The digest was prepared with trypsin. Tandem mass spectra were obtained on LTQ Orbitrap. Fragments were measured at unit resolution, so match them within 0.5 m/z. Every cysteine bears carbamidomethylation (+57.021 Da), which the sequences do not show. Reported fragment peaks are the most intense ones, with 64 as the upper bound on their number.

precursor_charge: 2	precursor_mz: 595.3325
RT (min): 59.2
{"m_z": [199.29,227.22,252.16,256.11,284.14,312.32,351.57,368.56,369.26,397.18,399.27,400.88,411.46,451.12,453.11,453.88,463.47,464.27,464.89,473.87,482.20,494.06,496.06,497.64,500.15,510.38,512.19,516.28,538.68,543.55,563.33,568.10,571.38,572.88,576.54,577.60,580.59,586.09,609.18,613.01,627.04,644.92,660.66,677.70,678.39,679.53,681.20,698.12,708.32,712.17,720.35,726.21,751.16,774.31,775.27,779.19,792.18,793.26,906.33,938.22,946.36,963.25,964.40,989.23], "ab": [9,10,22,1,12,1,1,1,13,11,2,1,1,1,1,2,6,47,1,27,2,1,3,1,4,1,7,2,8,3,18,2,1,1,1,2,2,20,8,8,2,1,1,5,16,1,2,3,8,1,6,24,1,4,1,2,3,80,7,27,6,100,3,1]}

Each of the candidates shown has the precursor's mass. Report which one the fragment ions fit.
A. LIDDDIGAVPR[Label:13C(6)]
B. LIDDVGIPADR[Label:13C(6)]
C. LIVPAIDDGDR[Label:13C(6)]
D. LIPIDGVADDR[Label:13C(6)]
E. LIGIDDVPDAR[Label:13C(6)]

Candidate E. b and y ions matched: 4 for A, 8 for B, 5 for C, 8 for D and 17 for E.

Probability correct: 99%
Fragment ions: 227.22 is b2, 252.16 is y2, 284.14 is b3, 369.26 is a4, 397.18 is b4, 464.27 is y4, 482.20 is y9^2, 512.19 is b5, 538.68 is y10^2, 563.33 is y5, 586.09 is parent-H2O^2, 609.18 is b6-H2O, 678.39 is y6, 679.53 is y6 isotope, 708.32 is b7-H2O, 726.21 is b7, 793.26 is y7, 906.33 is y8, 938.22 is b9, 946.36 is y9-NH3, 963.25 is y9, 964.40 is y9 isotope